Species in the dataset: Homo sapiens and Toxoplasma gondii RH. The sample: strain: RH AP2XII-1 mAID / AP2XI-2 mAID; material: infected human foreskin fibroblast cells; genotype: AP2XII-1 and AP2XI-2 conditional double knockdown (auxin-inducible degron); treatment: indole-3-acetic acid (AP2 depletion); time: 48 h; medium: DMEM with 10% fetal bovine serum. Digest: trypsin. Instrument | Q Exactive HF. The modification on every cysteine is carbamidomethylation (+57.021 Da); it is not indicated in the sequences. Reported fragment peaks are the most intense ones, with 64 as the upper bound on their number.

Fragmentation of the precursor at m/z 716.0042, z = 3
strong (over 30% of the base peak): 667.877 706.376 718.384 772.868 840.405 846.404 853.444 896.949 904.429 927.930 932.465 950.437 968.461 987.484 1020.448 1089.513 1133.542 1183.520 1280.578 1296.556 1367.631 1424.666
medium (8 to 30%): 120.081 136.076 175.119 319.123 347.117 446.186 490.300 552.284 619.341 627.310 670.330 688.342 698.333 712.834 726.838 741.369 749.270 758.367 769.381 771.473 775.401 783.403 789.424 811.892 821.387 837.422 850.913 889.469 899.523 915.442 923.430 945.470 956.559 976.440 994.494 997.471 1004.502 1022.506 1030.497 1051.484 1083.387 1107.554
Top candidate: CWVYLGSFEDDRETLQK
Certainty: 0.99
Next best: nothing close
Modified residues: only the fixed ones
Molecular formula: C95H140N24O31S
Calculated monoisotopic mass: 2144.9837 Da
Intensity explained: 19%
Bond coverage: 8 of 16
Ion assignments: 1424.666: y12+; 1367.631: y11+; 1133.542: y9+; 987.484: y8-NH3+; 1004.502: y8+; 319.123: a2+; 850.913: y14++; 769.381: y13++; 712.834: y12++; 347.117: b2+; 889.469: y7+; 136.076: immonium Y; 446.186: b3+; 120.081: immonium F